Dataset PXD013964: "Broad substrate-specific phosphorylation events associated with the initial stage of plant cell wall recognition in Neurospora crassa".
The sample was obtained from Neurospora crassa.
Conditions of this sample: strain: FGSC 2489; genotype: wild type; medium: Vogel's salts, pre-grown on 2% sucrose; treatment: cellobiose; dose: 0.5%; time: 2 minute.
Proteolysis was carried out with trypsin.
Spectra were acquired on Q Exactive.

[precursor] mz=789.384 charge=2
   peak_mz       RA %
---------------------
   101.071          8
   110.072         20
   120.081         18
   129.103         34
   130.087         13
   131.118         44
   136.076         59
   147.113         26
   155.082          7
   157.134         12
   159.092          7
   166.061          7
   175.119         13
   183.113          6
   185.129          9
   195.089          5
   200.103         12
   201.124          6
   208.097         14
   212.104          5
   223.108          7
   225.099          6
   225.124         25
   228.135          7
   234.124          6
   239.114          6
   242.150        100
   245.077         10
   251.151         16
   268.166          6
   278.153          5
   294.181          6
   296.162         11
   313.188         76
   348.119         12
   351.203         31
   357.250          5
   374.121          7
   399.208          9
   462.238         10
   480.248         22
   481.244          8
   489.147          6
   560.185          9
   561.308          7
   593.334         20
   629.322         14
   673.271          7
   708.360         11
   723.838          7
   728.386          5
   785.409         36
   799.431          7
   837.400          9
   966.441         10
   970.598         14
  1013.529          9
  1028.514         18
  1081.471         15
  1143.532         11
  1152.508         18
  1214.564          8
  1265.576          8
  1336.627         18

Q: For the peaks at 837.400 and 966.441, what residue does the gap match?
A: The gap comes to 129.041. The residue that fits is glutamate (E), residue mass 129.043.

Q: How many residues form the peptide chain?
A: It contains 14 residues.

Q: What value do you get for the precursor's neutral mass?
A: 1576.753 Da; that is (m/z − 1.00728) times 2.

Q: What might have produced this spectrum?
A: IQALADEEDIEGFK
Assignment confidence: firm

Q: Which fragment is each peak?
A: {"101.071": "Imm-Q", "120.081": "Imm-F", "129.103": "y_1-H2O", "130.087": "y_1-NH3", "147.113": "y_1", "157.134": "internal-AL-CO", "185.129": "internal-AL", "200.103": "internal-QA", "225.124": "b_2-NH3", "242.150": "b_2", "245.077": "internal-DE", "294.181": "y_2", "296.162": "b_3-NH3", "313.188": "b_3", "351.203": "y_3", "374.121": "internal-DEE", "462.238": "y_4-H2O", "480.248": "y_4", "489.147": "internal-DEED", "593.334": "y_5", "708.360": "y_6", "723.838": "y_13-H2O 2+", "837.400": "y_7", "966.441": "y_8", "1081.471": "y_9", "1152.508": "y_10", "1336.627": "y_12"}